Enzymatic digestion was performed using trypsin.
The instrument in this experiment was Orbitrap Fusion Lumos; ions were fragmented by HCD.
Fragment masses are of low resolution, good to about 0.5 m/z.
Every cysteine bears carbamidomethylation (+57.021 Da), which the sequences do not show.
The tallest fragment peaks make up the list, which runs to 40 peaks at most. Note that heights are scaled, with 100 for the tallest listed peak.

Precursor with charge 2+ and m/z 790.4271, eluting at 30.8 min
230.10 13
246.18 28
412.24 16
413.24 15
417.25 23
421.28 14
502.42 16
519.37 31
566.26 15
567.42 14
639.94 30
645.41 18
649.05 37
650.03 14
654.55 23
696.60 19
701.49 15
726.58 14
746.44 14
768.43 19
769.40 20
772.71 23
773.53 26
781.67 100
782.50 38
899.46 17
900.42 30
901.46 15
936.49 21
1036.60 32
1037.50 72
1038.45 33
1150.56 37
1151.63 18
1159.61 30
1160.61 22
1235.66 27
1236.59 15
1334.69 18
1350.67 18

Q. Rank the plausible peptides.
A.
1. GILHTQNDGIADVVK	0.99

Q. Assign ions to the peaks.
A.
ion	m/z
y2	246.18
b4	421.28
y12-H2O²⁺	639.94
y12²⁺	649.05
y13-H2O²⁺	696.60
y7	701.49
b7-H2O	746.44
precursor-H2O²⁺	781.67
b9	936.49
y11	1159.61
y11 iso1	1160.61
b12	1235.66
b12 iso1	1236.59
b13	1334.69

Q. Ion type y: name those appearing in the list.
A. y2, y7, y11 and y12.